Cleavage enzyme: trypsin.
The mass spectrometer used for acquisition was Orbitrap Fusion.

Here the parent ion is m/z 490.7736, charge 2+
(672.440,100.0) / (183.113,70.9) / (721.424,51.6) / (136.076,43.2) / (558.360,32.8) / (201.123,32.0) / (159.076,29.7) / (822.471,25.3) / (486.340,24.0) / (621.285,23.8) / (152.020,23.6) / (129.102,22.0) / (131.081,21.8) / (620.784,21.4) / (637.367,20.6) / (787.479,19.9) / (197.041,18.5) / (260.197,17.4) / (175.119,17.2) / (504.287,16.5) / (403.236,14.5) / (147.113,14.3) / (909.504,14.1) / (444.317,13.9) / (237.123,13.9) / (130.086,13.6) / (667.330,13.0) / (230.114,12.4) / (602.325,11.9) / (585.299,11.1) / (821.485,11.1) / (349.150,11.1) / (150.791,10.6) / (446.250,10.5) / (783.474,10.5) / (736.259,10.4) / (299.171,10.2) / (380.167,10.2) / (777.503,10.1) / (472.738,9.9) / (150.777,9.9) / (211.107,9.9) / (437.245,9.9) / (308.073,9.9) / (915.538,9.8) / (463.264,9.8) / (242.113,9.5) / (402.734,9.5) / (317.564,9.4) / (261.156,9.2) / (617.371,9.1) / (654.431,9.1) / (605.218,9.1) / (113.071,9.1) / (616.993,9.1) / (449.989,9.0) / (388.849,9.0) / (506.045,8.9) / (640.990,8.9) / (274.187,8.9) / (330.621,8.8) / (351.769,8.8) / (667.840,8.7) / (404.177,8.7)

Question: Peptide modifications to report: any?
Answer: Nope.

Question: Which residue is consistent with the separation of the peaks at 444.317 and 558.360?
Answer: Subtraction gives 114.043, which matches the residue mass of asparagine (N) (114.043).

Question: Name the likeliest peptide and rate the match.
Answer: ASTYNALLK 99%

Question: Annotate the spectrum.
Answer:
- y1, 147.113
- y2, 260.197
- y4, 444.317
- y5, 558.360
- y6, 721.424
- y7, 822.471
- y8, 909.504
- b2, 159.076
- y1-H2O, 129.102
- y1-NH3, 130.086
- y7-H2O^2, 402.734
- y8-H2O^2, 446.250
- b3-H2O, 242.113
- a2, 131.081
- NAL internal, 299.171
- YNA internal, 349.150
- immonium Y, 136.076

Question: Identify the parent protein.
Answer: Uncharacterized protein (CHLRE_12g497350v5, A0A2K3D3G3), residues 348 to 356.

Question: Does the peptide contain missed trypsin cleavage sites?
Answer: There are none.

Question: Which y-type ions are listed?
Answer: y1, y2, y4, y5, y6, y7 and y8.